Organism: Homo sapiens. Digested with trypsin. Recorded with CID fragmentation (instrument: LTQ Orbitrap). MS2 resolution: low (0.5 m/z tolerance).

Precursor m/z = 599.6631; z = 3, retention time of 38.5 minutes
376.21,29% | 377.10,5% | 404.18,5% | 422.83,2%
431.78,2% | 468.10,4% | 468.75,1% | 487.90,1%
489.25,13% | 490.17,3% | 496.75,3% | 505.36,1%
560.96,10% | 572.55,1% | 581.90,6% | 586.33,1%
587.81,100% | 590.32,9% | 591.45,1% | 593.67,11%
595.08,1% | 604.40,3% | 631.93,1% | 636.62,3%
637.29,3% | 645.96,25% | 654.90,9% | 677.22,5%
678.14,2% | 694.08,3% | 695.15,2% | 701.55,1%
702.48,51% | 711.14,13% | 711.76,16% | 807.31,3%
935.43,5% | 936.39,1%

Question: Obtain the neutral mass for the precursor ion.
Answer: It comes to 1795.967 Da, via (m/z − 1.00728) × 3.

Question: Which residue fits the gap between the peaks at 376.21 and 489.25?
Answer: The observed gap, 113.04, agrees with the residue mass of leucine or isoleucine (L/I), 113.08.

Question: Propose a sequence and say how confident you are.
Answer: (tmt)-DSFDLQGQSTLK(tmt)
Probability: 0.99

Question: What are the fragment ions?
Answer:
y1 376.21
y1+i 377.10
a2 404.18
y6-H2O²⁺ 422.83
y6²⁺ 431.78
b6²⁺ 468.10
y2 489.25
y2+i 490.17
b7²⁺ 496.75
b8²⁺ 560.96
y3 590.32
y3+i 591.45
prec-H2O³⁺ 593.67
b9²⁺ 604.40
b10-H2O²⁺ 645.96
b10²⁺ 654.90
b11-H2O²⁺ 702.48
b11²⁺ 711.76
b5 807.31
b6 935.43
b6+i 936.39

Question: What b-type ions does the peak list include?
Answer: b5, b6, b7, b8, b9, b10 and b11.